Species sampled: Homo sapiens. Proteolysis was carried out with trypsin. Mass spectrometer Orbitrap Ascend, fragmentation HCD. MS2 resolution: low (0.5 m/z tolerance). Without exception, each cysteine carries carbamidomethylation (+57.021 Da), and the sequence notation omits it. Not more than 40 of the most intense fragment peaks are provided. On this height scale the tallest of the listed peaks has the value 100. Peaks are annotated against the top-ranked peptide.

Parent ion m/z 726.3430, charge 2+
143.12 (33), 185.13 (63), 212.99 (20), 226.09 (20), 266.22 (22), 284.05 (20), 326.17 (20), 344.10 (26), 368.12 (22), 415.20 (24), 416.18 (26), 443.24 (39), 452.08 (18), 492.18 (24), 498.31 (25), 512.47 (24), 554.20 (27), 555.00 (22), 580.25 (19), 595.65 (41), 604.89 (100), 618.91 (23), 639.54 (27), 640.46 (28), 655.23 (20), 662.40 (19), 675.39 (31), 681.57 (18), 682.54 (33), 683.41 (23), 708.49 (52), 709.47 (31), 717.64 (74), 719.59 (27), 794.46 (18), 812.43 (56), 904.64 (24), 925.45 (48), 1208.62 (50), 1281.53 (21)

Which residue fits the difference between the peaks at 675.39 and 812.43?
Gap of 137.04 observed, consistent with residue mass 137.06 for histidine (H).

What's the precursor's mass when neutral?
Applying (m/z − 1.00728) × 2 yields 1450.671 Da.

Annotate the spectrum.
185.13 → y1
675.39 → y5
812.43 → y6
925.45 → y7
1208.62 → y10
604.89 → y10^2
662.40 → y11^2
640.46 → b6
794.46 → y6-H2O
226.09 → b2-H2O
717.64 → p-H2O^2

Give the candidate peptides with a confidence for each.
QDPSVLHTEEMR[Label:13C(6)15N(4)] (99%)